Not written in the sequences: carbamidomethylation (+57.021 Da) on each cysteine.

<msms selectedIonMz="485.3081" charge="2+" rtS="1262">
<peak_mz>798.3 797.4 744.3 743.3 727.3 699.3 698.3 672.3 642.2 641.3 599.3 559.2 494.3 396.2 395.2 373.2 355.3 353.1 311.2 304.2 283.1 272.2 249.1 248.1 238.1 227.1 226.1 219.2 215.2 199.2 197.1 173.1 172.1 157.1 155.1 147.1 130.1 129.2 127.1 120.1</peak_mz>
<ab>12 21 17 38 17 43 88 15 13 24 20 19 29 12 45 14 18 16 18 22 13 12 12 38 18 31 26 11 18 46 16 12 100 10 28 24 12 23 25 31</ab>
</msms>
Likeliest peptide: LLALGLNQK
Estimated probability: 0.90
Other possibilities: -
Modifications: none
Calculated monoisotopic mass: 968.6019 Da
Precursor mass error: -0.2 ppm
Matched intensity: 19%
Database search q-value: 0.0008
Precursor neutral mass: 968.602 Da
Order taken from the database: G5-Q8
Fragment ions: y1 at 147.1, a2 at 199.2, b2 at 227.1, y5 at 559.2, y6 at 672.3, y7 at 743.3, y7 13C at 744.3

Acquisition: The study covers Drosophila melanogaster and Homo sapiens. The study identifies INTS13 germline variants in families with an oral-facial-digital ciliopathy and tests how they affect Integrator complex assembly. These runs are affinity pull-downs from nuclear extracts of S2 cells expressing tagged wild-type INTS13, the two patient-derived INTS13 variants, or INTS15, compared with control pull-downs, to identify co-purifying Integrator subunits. Conditions of this sample: strain: S2. The enzyme used for digestion was trypsin. MS/MS acquired on Orbitrap Fusion. Fragments were measured at unit resolution, so match them within 0.5 m/z.